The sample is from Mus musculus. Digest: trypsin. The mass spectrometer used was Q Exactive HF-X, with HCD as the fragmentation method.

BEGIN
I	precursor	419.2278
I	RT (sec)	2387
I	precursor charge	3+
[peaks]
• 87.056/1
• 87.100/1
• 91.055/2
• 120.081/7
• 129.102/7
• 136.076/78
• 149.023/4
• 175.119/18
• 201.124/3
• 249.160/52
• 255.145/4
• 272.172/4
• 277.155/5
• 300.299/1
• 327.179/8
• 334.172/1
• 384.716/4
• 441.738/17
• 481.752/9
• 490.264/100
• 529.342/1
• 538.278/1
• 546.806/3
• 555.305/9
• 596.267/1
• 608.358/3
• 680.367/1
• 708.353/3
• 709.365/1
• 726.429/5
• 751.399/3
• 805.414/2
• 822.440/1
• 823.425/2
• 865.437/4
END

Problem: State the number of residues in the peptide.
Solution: It has 10 residues.

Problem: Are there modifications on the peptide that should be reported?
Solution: No reportable modification.

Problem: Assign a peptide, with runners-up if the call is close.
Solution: YIPNGRPWPR (confidence 0.99)

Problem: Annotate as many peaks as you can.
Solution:
mz,ion
87.06,immonium N
136.08,immonium Y
175.12,y1
249.16,a2
255.15,y2-NH3
272.17,y2
277.16,b2
327.18,y8(3+)
384.72,y6(2+)
441.74,y7(2+)
481.75,y8-NH3(2+)
490.26,y8(2+)
538.28,y4-NH3
546.81,y9(2+)
555.31,y4
708.35,internal PNGRPW
751.40,y6-NH3
865.44,y7-NH3